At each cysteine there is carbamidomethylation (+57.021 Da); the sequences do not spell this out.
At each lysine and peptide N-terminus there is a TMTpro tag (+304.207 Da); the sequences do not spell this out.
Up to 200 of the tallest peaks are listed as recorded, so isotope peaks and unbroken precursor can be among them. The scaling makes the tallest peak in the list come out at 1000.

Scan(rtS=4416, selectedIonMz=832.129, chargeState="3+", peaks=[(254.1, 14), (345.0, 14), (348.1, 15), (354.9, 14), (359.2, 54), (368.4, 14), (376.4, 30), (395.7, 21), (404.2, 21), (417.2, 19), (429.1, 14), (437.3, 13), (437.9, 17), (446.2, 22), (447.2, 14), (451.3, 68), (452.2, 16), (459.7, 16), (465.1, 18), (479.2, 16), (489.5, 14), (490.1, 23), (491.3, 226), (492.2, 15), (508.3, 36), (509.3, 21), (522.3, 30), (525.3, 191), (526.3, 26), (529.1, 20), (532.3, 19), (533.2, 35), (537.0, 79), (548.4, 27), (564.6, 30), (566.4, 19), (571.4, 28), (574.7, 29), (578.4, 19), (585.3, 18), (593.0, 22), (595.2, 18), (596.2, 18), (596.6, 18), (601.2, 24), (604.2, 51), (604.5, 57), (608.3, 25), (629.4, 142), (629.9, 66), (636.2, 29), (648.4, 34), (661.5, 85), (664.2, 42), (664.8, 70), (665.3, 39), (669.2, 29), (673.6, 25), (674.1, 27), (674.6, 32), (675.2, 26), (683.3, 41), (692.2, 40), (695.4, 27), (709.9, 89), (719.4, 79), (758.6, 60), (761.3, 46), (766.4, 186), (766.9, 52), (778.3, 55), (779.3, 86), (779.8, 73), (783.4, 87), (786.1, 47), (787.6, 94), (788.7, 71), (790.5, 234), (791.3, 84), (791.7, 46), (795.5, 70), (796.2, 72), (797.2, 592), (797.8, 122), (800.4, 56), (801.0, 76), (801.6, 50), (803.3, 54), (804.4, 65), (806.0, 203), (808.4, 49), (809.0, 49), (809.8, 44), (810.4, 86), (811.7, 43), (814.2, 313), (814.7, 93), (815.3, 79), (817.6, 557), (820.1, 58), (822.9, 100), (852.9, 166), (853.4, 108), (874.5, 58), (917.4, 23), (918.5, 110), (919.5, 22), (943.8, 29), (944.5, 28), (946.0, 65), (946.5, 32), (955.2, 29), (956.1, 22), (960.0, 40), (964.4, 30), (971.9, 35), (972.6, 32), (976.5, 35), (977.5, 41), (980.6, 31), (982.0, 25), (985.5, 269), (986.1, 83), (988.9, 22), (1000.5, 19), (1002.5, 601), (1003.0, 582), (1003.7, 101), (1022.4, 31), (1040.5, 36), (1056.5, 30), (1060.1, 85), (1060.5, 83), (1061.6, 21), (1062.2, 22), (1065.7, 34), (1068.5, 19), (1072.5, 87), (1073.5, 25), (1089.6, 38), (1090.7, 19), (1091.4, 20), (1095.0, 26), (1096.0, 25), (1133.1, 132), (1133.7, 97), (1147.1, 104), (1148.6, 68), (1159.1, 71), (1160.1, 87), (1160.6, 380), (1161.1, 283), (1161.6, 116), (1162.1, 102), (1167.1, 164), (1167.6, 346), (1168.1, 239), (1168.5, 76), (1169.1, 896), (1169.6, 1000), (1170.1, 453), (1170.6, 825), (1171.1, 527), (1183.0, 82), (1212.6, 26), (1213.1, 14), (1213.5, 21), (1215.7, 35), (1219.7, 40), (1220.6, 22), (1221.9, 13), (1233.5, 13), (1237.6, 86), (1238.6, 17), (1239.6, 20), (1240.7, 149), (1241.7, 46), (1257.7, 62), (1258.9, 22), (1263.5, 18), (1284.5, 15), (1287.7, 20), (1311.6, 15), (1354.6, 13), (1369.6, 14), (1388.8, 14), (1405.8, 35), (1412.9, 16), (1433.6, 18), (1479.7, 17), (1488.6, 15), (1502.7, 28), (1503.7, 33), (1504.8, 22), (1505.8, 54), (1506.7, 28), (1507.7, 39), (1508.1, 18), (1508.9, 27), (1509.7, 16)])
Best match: ADLGEQFTAPAPTPLRPPGVR - 99%
Monoisotopic mass: 2493.3664 Da | Bonds covered: 11 of 20 | Source protein: SWIM-type domain-containing protein (KY5_4893c, A0A291QDX7) | Residues: 286-306 | Taxon: Streptomyces formicae
Peak annotations: b1+ = 376.4; b2+ = 491.3; b2+ isotope = 492.2; y5+ = 525.3; y5+ isotope = 526.3; b3+ = 604.5; y12++ = 629.4; b4+ = 661.5; b5+ = 790.5; b5+ isotope = 791.3; y16++ = 852.9; b6+ = 918.5; b6+ isotope = 919.5; b16++ = 985.5; y19++ = 1002.5; y20++ = 1060.1; b7+ = 1065.7; y10+ = 1089.6; y10+ isotope = 1090.7; b20++ = 1161.1; b9+ = 1237.6; b9+ isotope = 1238.6; y12+ = 1257.7; b11+ = 1405.8

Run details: Taxon: Streptomyces formicae. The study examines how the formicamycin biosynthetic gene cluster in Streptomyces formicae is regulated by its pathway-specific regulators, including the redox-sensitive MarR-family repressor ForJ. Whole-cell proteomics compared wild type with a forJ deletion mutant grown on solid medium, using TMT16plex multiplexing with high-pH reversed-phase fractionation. Enzyme: trypsin. The fragmentation method was CID, and the measurements were made on Orbitrap Eclipse. MS2 resolution: low (0.5 m/z tolerance).